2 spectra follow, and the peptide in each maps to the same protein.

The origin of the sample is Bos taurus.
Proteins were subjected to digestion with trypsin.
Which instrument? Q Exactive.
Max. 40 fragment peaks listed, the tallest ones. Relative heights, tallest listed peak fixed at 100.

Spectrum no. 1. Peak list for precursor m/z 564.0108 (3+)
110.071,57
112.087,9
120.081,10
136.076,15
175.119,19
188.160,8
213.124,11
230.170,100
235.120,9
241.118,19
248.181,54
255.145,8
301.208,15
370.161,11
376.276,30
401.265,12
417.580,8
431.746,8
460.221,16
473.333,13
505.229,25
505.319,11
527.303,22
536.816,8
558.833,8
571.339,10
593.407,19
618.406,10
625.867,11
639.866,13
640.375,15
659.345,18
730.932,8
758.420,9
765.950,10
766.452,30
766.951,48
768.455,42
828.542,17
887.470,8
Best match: (tmt)-C(cam)DK(tmt)PLLEK(tmt)
Posterior probability: 98%
Other possibilities: none in contention
What each peak is:
230.170: cleaved tag
376.276: y1
505.229: b2
593.407: y6²⁺
828.542: y5
505.319: y2
618.406: y3
431.746: b3²⁺
536.816: b5²⁺

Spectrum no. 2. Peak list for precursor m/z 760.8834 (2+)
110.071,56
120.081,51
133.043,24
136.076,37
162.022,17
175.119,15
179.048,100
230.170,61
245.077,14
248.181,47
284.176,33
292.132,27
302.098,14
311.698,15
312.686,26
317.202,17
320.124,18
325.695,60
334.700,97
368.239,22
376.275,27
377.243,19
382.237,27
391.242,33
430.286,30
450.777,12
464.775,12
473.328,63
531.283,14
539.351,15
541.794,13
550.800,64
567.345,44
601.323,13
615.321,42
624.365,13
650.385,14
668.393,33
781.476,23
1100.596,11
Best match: (tmt)-SLHTLFGDELC(cam)
Posterior probability: 99%
Other possibilities: none in contention
What each peak is:
179.048: y1
550.800: b8²⁺
230.170: cleaved tag
110.071: immonium H
120.081: immonium F
567.345: b3
615.321: b9²⁺
668.393: b4
391.242: b5²⁺
430.286: b2
292.132: y2
382.237: b5-H2O²⁺
133.043: immonium C(cam)
781.476: b5
320.124: internal FGD
317.202: b1
539.351: a3
245.077: internal DE
650.385: b4-H2O
302.098: internal GDE
541.794: b8-H2O²⁺
464.775: b6²⁺
1100.596: b8

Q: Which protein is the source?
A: Albumin (ALB, P02769).

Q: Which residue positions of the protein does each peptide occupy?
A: SLHTLFGDELC (89-99), CDKPLLEK (302-309).

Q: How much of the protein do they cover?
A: Out of 607 residues, 19; that is 3%.